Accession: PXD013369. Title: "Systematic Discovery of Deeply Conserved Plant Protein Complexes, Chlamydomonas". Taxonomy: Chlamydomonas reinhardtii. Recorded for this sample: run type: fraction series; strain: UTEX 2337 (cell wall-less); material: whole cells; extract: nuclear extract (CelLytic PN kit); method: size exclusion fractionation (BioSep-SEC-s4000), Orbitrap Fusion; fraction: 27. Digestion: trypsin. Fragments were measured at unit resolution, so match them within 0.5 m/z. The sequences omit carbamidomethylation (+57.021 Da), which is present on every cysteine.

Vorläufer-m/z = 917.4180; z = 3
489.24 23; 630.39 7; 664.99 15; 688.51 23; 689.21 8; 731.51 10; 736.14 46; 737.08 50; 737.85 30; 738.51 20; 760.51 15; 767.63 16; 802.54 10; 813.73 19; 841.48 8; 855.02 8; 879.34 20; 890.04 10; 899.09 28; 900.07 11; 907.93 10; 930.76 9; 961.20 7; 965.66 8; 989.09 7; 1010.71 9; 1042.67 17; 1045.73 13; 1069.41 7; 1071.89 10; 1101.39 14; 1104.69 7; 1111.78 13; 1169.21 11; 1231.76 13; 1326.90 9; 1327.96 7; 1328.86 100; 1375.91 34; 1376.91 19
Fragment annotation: [(630.39, "y6"), (731.51, "y7"), (802.54, "y8"), (930.76, "y9"), (1045.73, "y10"), (1231.76, "y11"), (738.51, "y13^2+"), (961.20, "y17^2+"), (1111.78, "y20^2+"), (1169.21, "y21^2+"), (841.48, "y23^3+"), (879.34, "y24^3+"), (760.51, "b14^2+"), (1010.71, "b18^2+"), (664.99, "y12-H2O^2+"), (1069.41, "b10-H2O")]
Likeliest peptide: DLGKDGEDKEGMEDWDQATLEAAVK
ID confidence: fairly high
Molecular formula: C115H180N30O46S
Theoretical neutral mass: 2749.2389 Da
Mass error: -2.4 ppm
Order not shown by the fragments: G3-K4, G6-D8, K9-M12, E13-D14, L20-K25